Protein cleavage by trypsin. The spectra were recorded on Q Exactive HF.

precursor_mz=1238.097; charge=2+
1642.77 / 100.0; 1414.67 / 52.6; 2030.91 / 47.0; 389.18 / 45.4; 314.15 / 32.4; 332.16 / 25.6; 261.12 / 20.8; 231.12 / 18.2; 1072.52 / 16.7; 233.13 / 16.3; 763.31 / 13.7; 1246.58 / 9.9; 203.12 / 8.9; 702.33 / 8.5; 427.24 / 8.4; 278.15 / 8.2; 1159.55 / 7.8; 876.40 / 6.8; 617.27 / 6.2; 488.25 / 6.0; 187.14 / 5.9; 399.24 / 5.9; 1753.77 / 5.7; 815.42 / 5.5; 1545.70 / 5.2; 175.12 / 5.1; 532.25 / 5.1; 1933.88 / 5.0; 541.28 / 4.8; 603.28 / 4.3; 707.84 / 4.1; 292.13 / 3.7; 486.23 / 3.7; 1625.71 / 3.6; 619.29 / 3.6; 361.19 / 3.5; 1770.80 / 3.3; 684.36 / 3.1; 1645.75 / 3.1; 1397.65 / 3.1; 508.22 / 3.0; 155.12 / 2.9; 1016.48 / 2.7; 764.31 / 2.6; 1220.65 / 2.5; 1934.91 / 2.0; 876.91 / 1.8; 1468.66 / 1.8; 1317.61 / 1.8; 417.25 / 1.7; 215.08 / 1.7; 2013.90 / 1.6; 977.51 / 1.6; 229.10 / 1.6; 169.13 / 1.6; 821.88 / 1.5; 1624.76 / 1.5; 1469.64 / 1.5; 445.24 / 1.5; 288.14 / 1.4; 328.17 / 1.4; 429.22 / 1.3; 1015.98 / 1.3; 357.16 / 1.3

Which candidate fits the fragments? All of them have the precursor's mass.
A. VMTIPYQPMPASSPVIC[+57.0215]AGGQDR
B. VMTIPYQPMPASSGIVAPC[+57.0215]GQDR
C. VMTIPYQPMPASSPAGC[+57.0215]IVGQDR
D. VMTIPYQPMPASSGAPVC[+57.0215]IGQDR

A.

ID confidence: 99%
Fragment ions:
| m/z | ion |
|---|---|
| 175.12 | y1 |
| 203.12 | a2 |
| 229.10 | internal PM |
| 231.12 | b2 |
| 233.13 | internal PY-CO |
| 261.12 | internal PY |
| 292.13 | internal YQ |
| 314.15 | b3-H2O |
| 332.16 | b3 |
| 357.16 | internal QPM |
| 389.18 | internal PYQ |
| 417.25 | a4 |
| 427.24 | b4-H2O |
| 445.24 | b4 |
| 486.23 | internal PYQP |
| 532.25 | y5 |
| 541.28 | internal PVIC[+57.0215]A |
| 603.28 | y6 |
| 617.27 | internal PYQPM |
| 707.84 | y14^2 |
| 763.31 | y7 |
| 815.42 | b7-H2O |
| 821.88 | y16^2 |
| 876.40 | y8 |
| 876.91 | y17-H2O^2 |
| 1015.98 | y19^2 |
| 1016.48 | y19^2+i |
| 1072.52 | y10 |
| 1159.55 | y11 |
| 1246.58 | y12 |
| 1317.61 | y13 |
| 1397.65 | y14-NH3 |
| 1414.67 | y14 |
| 1545.70 | y15 |
| 1624.76 | y16-H2O |
| 1642.77 | y16 |
| 1753.77 | y17-NH3 |
| 1770.80 | y17 |
| 1933.88 | y18 |
| 2013.90 | y19-NH3 |
| 2030.91 | y19 |